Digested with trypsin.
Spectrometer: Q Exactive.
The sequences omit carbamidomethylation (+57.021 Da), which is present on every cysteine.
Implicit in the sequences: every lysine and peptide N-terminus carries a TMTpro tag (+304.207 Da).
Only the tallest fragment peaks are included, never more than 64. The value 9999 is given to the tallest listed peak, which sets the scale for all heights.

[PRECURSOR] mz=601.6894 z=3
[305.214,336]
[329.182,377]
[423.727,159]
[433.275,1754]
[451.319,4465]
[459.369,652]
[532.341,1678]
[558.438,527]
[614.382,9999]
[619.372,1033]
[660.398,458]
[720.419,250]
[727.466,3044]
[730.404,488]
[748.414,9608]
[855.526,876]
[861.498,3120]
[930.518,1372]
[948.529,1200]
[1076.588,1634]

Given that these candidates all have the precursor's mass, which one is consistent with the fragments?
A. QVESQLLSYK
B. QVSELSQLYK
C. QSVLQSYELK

Choose B, QVSELSQLYK. b and y ions with a match: 5 for A, 11 for B and 3 for C.

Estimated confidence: high
Interpreted peaks: y1 at 451.32, y2 at 614.38, y3 at 727.47, y4 at 855.53, b1 at 433.28, b2 at 532.34, b3 at 619.37, b4 at 748.41, b5 at 861.50, b6 at 948.53, b7 at 1076.59, b4-H2O at 730.40, b6-H2O at 930.52, a4 at 720.42, int(LSQ) at 329.18, intact tag at 305.21